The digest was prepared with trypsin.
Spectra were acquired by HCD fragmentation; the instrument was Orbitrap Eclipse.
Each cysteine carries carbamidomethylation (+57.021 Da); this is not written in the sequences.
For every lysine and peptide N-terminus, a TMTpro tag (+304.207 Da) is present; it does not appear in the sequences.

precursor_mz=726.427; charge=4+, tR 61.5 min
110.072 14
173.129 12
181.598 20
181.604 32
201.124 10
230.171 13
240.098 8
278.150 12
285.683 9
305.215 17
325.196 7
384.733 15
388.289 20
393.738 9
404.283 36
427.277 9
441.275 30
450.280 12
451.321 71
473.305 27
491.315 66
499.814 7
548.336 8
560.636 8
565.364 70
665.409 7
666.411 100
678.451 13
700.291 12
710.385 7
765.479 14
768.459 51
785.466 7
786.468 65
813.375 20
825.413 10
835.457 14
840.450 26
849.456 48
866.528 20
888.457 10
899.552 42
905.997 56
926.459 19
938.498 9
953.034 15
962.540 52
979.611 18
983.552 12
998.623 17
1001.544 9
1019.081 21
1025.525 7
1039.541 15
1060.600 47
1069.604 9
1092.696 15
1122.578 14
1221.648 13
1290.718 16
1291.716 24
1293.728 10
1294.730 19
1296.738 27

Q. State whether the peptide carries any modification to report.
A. Negative.

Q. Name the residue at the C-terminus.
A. K, lysine.

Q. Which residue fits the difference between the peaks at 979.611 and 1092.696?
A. The peaks are 113.085 apart, matching leucine or isoleucine (L/I) with residue mass 113.084.

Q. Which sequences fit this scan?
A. VSPPTLVTDSTGTHLILTVTNK
Chance of being right: 99%

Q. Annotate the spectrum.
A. y(1) 451.321 | y(2) 565.364 | y(3) 666.411 | y(4) 765.479 | y(5) 866.528 | y(6) 979.611 | y(7) 1092.696 | y(15) 2+ 953.034 | b(1) 404.283 | b(2) 491.315 | b(5) 786.468 | b(6) 899.552 | b(7) 998.623 | b(14) 2+ 849.456 | b(15) 2+ 905.997 | b(16) 2+ 962.540 | b(17) 2+ 1019.081 | b(18) 2+ 1069.604 | y(2)-NH3 548.336 | y(3)-NH3 2+ 325.196 | b(2)-H2O 473.305 | b(5)-H2O 768.459 | b(14)-H2O 2+ 840.450 | b(18)-H2O 2+ 1060.600 | internal VT-CO 173.129 | internal VT 201.124 | immonium H 110.072 | tag ion 305.215